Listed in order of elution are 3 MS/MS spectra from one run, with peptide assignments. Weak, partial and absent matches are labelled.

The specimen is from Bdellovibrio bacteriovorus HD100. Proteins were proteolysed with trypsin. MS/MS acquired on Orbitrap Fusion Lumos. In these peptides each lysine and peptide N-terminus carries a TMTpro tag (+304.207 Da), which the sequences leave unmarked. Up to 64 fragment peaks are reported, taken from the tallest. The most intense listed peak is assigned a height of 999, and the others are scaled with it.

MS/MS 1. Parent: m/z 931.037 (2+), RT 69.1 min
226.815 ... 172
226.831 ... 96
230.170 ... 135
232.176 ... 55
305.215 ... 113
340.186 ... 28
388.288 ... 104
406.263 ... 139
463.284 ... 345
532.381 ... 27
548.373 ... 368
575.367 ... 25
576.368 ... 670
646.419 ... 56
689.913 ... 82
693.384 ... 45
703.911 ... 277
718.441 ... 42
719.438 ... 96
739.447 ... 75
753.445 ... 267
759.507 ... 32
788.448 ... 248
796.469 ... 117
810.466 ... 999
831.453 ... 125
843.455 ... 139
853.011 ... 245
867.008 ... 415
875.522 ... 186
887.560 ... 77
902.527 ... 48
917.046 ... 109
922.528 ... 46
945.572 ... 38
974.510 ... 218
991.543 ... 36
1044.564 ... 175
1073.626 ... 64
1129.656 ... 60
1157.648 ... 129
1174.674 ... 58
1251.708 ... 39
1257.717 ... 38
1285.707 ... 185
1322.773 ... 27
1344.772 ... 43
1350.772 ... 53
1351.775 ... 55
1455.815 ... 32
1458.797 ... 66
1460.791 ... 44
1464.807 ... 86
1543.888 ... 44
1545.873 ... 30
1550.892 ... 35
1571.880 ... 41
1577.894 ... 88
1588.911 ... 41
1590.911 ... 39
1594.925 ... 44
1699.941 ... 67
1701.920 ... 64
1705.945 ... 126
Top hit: not identified

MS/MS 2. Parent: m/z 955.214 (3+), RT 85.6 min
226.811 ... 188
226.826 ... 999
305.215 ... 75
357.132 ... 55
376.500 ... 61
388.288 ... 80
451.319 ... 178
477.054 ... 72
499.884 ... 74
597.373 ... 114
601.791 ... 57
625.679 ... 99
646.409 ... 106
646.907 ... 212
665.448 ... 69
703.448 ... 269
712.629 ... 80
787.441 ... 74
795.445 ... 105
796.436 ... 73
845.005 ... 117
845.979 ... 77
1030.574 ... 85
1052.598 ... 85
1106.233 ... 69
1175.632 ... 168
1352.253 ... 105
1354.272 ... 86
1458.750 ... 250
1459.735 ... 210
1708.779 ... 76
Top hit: LIDDKVIPADSVLAVSSLEDR (prob. 0.90)
Modified residues: only the fixed ones; Bond coverage: 5 of 20
Fragment annotation: [(1175.632, "y11"), (1458.750, "y14 +PAD"), (646.409, "b3 +LID"), (597.373, "b5²⁺ +DK"), (646.907, "b6²⁺ +V"), (703.448, "b7²⁺ +I"), (845.005, "b10²⁺ +PAD"), (305.215, "cleaved tag")]

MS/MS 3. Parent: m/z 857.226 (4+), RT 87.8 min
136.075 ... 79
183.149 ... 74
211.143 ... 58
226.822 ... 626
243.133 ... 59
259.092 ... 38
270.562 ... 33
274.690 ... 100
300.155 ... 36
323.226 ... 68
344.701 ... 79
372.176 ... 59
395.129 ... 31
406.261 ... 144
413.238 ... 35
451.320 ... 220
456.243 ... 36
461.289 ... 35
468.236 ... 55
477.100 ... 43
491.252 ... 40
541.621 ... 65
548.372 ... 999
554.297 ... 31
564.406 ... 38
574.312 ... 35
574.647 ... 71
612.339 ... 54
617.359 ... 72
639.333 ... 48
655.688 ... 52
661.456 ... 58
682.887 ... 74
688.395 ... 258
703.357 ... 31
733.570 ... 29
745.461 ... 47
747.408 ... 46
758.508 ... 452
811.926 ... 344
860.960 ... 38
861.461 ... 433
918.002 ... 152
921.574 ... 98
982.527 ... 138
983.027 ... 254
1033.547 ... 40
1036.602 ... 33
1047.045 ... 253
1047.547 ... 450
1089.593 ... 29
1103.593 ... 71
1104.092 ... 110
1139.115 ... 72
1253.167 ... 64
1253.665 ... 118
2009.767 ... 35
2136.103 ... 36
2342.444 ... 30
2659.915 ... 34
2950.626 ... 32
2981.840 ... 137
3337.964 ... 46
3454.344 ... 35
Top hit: no reliable match